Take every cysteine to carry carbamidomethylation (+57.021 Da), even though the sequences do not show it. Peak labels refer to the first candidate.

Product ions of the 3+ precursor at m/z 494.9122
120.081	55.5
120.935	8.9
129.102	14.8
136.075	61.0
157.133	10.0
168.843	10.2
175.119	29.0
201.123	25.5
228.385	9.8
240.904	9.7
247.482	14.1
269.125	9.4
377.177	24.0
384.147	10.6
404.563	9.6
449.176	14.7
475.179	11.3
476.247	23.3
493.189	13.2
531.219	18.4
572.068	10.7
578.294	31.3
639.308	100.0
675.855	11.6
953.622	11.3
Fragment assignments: 175.119 -> y1, 377.177 -> y3, 476.247 -> y4, 639.308 -> y5, 201.123 -> b2, 531.219 -> internal PDGNF, 120.081 -> Imm-F, 136.075 -> Imm-Y
Interpretation: ISPDGNFLYVSDR
Probability correct: 0.90
Modifications: none
Monoisotopic mass: 1481.7151 Da
Matched intensity: 61%
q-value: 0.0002
Precursor neutral mass: 1481.715 Da
Order taken from the database: I1-S2, P3-L8, S11-D12

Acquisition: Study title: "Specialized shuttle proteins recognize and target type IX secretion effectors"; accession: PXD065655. Taxon: Flavobacterium johnsoniae. Recorded for this sample: strain: CJ1827 (streptomycin-resistant derivative of ATCC 17061); material: cell lysate; medium: Casitone Yeast Extract (CYE); extract: anti-GFP co-immunoprecipitation after DSSO cross-linking. Peptides were produced with trypsin as the protease. The peptides were measured on Q Exactive Plus. Peaks come from MaxQuant's processed lists, in which most multiply charged fragments are given as 1+.